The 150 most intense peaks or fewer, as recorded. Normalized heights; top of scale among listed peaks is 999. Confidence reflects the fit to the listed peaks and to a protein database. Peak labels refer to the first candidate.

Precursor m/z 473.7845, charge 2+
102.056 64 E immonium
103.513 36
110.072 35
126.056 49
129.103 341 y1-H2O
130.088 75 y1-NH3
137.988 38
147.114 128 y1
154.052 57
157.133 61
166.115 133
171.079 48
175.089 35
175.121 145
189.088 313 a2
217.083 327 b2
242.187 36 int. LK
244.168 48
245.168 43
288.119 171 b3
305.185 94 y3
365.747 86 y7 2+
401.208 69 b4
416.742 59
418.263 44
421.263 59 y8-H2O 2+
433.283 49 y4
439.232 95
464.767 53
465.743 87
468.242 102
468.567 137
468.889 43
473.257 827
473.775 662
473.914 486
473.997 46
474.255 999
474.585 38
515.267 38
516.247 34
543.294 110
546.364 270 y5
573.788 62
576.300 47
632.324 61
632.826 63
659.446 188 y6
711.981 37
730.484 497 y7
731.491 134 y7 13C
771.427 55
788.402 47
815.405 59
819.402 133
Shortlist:
- SEAILKGTK: secure
Molecular formula: C41H75N11O14
Intensity explained: 36%
From protein: Uridylate kinase (pyrH, A0A4P6HH07)
Order not fixed by the main ion series: S1-E2, G7-T8

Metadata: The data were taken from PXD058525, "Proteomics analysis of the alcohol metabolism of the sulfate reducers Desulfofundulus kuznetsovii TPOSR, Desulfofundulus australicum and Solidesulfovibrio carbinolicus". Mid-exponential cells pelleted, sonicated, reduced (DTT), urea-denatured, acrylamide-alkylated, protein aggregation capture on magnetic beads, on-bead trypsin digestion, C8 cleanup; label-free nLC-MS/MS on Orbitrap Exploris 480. Conditions of this sample: material: cells; genotype: wild type; treatment: electron donor: methanol; dose: 20 mM; medium: sulfate basal medium with cobalt and vitamin B12; time: mid-exponential phase. The protein sample was treated with trypsin for digestion. The instrument was Orbitrap Exploris 480, and the fragmentation method was HCD.